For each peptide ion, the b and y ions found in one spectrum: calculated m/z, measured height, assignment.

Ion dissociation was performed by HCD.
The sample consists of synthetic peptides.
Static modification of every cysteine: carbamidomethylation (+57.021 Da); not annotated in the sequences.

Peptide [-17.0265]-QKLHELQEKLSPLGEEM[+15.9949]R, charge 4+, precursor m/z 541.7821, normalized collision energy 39
175.119 = 34 y1
207.111 = 2 b5+++
240.134 = 30 b2
245.642 = 8 b4++
310.164 = 18 b5++
319.134 = 2 y5++
322.154 = 30 y2
353.218 = 19 b3
366.706 = 14 b6++
424.203 = 5 y7++
430.735 = 13 b7++
439.910 = 7 b11+++
451.197 = 41 y3
472.261 = 15 b12+++
490.277 = 37 b4
495.256 = 7 b8++
559.304 = 11 b9++
580.240 = 17 y4
588.308 = 2 y10++
615.846 = 9 b10++
637.261 = 100 y5
659.362 = 29 b11++
707.888 = 3 b12++
732.404 = 15 b6
750.345 = 9 y6
792.941 = 1 b14++
847.398 = 2 y7
860.462 = 12 b7
989.505 = 16 b8
1117.600 = 3 b9
1175.609 = 1 y10
1230.684 = 1 b10

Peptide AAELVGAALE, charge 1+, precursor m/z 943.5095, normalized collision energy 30
143.081 = 23 b2
261.145 = 17 y2
272.124 = 90 b3
332.182 = 5 y3
385.208 = 100 b4
460.240 = 6 y5
484.277 = 30 b5
541.298 = 29 b6
559.309 = 9 y6
612.335 = 58 b7
683.372 = 61 b8
796.456 = 6 b9

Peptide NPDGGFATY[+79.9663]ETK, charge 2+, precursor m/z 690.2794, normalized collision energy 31
147.113 = 23 y1
212.103 = 33 b2
248.160 = 27 y2
327.130 = 11 b3
377.203 = 5 y3
384.151 = 4 b4
588.241 = 8 b6
620.233 = 30 y4
633.258 = 97 y11++
721.280 = 68 y5
792.318 = 81 y6
939.386 = 31 y7
996.407 = 30 y8
1053.429 = 100 y9
1168.456 = 44 y10

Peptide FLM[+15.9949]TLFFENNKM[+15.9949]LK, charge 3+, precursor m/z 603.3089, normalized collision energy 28
147.113 = 6 y1
260.197 = 3 y2
261.160 = 29 b2
382.210 = 3 y6++
407.232 = 3 y3
408.195 = 10 b3
446.731 = 2 y7++
509.243 = 5 b4
520.266 = 8 y8++
535.327 = 2 y4
593.800 = 27 y9++
622.327 = 2 b5
649.370 = 3 y5
650.342 = 20 y10++
700.866 = 54 y11++
763.413 = 7 y6
769.395 = 2 b6
774.383 = 100 y12++
830.925 = 17 y13++
892.456 = 8 y7
1039.524 = 10 y8
1186.593 = 9 y9
1299.677 = 2 y10

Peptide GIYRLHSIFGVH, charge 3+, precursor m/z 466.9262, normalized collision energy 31
156.077 = 100 y1
171.113 = 6 b2
255.145 = 5 y2
312.167 = 6 y3
370.714 = 12 b6++
414.230 = 24 b7++
455.251 = 2 y8++
459.235 = 20 y4
470.772 = 3 b8++
490.277 = 5 b4
533.301 = 2 y9++
544.306 = 3 b9++
572.319 = 4 y5
572.817 = 10 b10++
603.361 = 5 b5
614.833 = 22 y10++
622.351 = 2 b11++
659.351 = 10 y6
740.420 = 5 b6
827.452 = 4 b7
1144.626 = 2 b10

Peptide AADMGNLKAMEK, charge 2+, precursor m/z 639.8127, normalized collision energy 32
143.081 = 44 b2
147.113 = 87 y1
258.108 = 100 b3
276.155 = 15 y2
407.196 = 17 y3
445.742 = 24 y8++
478.233 = 54 y4
511.262 = 55 y9++
568.776 = 50 y10++
604.294 = 35 y11++
606.328 = 32 y5
719.412 = 19 y6
833.455 = 20 y7
872.429 = 27 b9
890.476 = 98 y8
1003.470 = 13 b10
1021.517 = 25 y9
1136.544 = 36 y10

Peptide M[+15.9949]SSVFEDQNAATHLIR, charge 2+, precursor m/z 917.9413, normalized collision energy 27
175.119 = 34 y1
235.075 = 62 b2
288.203 = 26 y2
322.107 = 15 b3
401.287 = 30 y3
421.175 = 20 b4
512.288 = 2 y9++
538.346 = 40 y4
568.244 = 13 b5
569.802 = 5 y10++
634.323 = 5 y11++
639.394 = 44 y5
697.286 = 9 b6
707.857 = 30 y12++
710.431 = 39 y6
757.392 = 23 y13++
781.468 = 30 y7
800.908 = 41 y14++
812.313 = 13 b7
844.424 = 10 y15++
895.511 = 40 y8
940.372 = 6 b8
1023.569 = 52 y9
1054.415 = 4 b9
1125.452 = 8 b10
1138.596 = 67 y10
1196.489 = 4 b11
1267.639 = 75 y11
1297.536 = 5 b12
1414.707 = 100 y12
1434.595 = 7 b13
1513.776 = 15 y13
1547.679 = 6 b14
1600.808 = 8 y14
1660.764 = 11 b15

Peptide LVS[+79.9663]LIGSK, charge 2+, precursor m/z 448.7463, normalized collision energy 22
147.113 = 3 y1
213.160 = 36 b2
234.145 = 3 y2
291.166 = 22 y3
380.158 = 6 b3
392.204 = 11 y7++
404.250 = 11 y4
493.242 = 2 b4
517.334 = 8 y5
606.326 = 2 b5
684.333 = 100 y6
783.401 = 20 y7

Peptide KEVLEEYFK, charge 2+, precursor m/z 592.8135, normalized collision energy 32
147.113 = 84 y1
258.145 = 26 b2
294.181 = 86 y2
357.213 = 23 b3
457.245 = 60 y3
470.297 = 12 b4
586.287 = 35 y4
599.340 = 14 b5
715.330 = 42 y5
728.383 = 33 b6
828.414 = 72 y6
891.446 = 37 b7
927.482 = 100 y7
1038.514 = 30 b8
1056.525 = 81 y8

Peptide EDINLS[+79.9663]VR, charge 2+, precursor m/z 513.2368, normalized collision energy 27
175.119 = 36 y1
245.077 = 84 b2
274.187 = 37 y2
334.660 = 6 y5++
358.161 = 9 b3
391.202 = 11 y6++
441.186 = 70 y3
472.204 = 5 b4
554.270 = 28 y4
668.313 = 100 y5
781.397 = 26 y6
896.424 = 14 y7